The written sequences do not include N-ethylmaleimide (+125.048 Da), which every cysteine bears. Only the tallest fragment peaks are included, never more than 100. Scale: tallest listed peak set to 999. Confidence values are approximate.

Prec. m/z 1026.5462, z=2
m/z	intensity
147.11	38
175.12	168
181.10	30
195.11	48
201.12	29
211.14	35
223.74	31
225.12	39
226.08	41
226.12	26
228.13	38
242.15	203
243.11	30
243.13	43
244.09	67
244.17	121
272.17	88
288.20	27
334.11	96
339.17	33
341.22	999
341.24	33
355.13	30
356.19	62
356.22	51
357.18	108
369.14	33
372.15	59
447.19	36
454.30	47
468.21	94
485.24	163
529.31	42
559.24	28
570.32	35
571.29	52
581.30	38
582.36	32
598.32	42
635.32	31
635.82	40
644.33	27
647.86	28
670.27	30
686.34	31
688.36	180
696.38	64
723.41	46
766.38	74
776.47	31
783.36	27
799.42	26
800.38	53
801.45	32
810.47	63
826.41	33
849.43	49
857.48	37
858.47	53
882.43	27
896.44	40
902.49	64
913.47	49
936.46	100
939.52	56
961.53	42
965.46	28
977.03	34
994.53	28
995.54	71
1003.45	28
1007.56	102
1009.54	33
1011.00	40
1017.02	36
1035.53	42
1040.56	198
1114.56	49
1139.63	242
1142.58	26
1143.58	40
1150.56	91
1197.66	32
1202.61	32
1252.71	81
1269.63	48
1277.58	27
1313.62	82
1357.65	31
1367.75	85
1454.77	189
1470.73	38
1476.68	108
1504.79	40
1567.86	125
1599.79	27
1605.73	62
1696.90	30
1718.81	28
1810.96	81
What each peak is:
147.11 y1 +K
244.17 y2 +P
341.22 y3 +P
454.30 y4 +I
582.36 y5 +Q
810.47 y7 +EV
939.52 y8 +E
1040.56 y9 +T
1139.63 y10 +V
570.32 y10²⁺
1252.71 y11 +I
1367.75 y12 +D
1454.77 y13 +S
1567.86 y14 +L
1696.90 y15 +E
1810.96 y16 +N
242.15 b2 +IQ
356.19 b3 +N
485.24 b4 +E
598.32 b5 +L
800.38 b7 +SD
913.47 b8 +I
1470.73 b13
225.12 b2-NH3
339.17 b3-NH3
468.21 b4-NH3
581.30 b5-NH3
783.36 b7-NH3
896.44 b8-NH3
195.11 int(PP)
201.12 int(LS)
211.14 int(IP)
226.08 int(NE-H2O)
228.13 int(VQ)
243.11 int(QN)
243.13 int(EL)
244.09 int(NE)
357.18 int(NEL)
372.15 int(QNE)
Possible peptides:
  IQNELSDIVTEEVQIPPK, 99%
Mods: none
Chemical formula: C90H150N22O32
Precursor error: -0.4 ppm
Intensity explained: 56%
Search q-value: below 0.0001
Source protein: Drosophila dodeca-satellite protein 1 (Dp1, Q9U982)
Neutral mass: 2051.078 Da

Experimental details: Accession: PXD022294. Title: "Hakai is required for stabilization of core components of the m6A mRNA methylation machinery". Organism: Drosophila melanogaster. Conditions of this sample: strain: S2R+; material: cells; genotype: control knockdown (lacZ dsRNA). Proteins were proteolysed with trypsin. Spectra from Q Exactive Plus, fragmentation method HCD.